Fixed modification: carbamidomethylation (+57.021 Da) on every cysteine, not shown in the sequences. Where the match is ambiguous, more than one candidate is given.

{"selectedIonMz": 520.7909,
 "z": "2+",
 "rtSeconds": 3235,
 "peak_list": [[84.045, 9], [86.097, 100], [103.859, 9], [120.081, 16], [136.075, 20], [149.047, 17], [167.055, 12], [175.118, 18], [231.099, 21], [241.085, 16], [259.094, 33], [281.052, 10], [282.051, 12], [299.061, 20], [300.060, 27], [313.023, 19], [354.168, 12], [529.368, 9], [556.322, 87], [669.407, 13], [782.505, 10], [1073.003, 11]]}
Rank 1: EEILPNAVR
Posterior probability: 0.99
Modified residues: none | Calculated mass: 1039.5662 Da | Mass error: +1.0 ppm | Matched intensity: 62% | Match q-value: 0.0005 | Measured neutral mass: 1039.567 Da | Residues whose order the peaks leave open: P5-V8
What each peak is:
175.118	y1
556.322	y5
669.407	y6
259.094	b2
241.085	b2-H2O
354.168	b3-H2O
231.099	a2
84.045	E-H2O immonium
86.097	L/I immonium

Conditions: The study covers Streptococcus pneumoniae TIGR4 and Streptococcus pneumoniae D39. The protein sample was treated with trypsin for digestion. The experiment used Q Exactive HF as its mass spectrometer.